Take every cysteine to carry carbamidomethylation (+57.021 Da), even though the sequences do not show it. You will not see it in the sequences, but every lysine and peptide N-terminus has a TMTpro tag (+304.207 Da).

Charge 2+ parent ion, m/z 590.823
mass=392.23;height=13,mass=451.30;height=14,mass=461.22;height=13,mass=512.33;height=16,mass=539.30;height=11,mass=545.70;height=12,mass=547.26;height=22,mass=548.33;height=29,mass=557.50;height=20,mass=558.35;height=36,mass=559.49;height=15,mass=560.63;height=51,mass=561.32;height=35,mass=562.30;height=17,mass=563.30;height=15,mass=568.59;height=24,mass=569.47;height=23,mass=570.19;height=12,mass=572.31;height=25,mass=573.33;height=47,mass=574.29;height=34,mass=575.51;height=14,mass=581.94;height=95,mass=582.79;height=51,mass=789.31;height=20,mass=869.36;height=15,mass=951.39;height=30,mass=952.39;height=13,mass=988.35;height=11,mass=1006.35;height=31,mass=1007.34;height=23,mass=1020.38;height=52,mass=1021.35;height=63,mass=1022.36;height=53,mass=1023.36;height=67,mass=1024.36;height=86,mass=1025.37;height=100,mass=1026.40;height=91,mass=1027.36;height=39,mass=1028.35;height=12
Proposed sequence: SFATASHR
Confidence in the match: 90%
Could also be: -
PTMs: only the fixed ones
Backbone bonds with an ion: 4 of 7
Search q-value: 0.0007
Protein: Bcl-2-associated transcription factor 1 (BCLAF1, Q9NYF8)
Species: Homo sapiens
Observed mass: 1179.631 Da
Residues whose order the peaks leave open: A3-S6
Assignments:
| m/z | ion |
|---|---|
| 581.94 | prec-H2O^2+ |
| 1006.35 | b7 |
| 1007.34 | b7 isotope |
| 789.31 | y7 |
| 869.36 | b6 |
| 392.23 | b1 |
| 539.30 | b2 |

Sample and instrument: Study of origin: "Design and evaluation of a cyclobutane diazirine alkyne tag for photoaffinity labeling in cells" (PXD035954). Organism: Homo sapiens. Proteins were subjected to digestion with trypsin. Precursors were fragmented using CID; instrument: Orbitrap Fusion Lumos. Low-resolution MS/MS; allow 0.5 m/z on fragment masses.